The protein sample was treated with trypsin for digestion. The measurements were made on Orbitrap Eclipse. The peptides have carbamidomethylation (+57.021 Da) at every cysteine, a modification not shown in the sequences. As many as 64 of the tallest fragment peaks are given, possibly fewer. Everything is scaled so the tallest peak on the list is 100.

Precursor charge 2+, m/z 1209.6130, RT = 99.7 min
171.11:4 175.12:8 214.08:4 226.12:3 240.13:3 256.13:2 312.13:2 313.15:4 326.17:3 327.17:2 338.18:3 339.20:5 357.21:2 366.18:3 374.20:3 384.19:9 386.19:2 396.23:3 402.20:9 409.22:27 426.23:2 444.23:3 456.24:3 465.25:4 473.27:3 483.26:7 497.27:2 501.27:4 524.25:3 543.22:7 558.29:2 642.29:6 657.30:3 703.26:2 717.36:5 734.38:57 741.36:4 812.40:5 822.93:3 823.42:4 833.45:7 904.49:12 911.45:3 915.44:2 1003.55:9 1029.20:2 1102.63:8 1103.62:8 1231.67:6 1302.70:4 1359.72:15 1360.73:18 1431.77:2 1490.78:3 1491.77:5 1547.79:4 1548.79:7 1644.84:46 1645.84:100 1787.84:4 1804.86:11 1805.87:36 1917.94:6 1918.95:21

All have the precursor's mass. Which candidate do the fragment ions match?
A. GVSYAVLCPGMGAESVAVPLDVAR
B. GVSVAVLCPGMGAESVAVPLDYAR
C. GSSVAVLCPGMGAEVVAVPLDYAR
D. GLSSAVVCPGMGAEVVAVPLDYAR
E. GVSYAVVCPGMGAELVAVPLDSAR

Answer: C

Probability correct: 99%
Fragment ions: 171.11 is VA internal, 175.12 is y1, 214.08 is b3-H2O, 313.15 is b4-H2O, 326.17 is PLD internal, 357.21 is SVAV internal, 374.20 is a5, 384.19 is b5-H2O, 402.20 is b5, 409.22 is y3, 473.27 is a6, 483.26 is b6-H2O, 501.27 is b6, 524.25 is y4, 543.22 is PGMGAE internal, 717.36 is y6-NH3, 734.38 is y6, 822.93 is y16++, 823.42 is y16++ 13C, 833.45 is y7, 904.49 is y8, 1003.55 is y9, 1102.63 is y10, 1231.67 is y11, 1302.70 is y12, 1359.72 is y13, 1360.73 is y13 13C, 1490.78 is y14, 1547.79 is y15, 1548.79 is y15 13C, 1644.84 is y16, 1787.84 is y17-NH3, 1804.86 is y17, 1917.94 is y18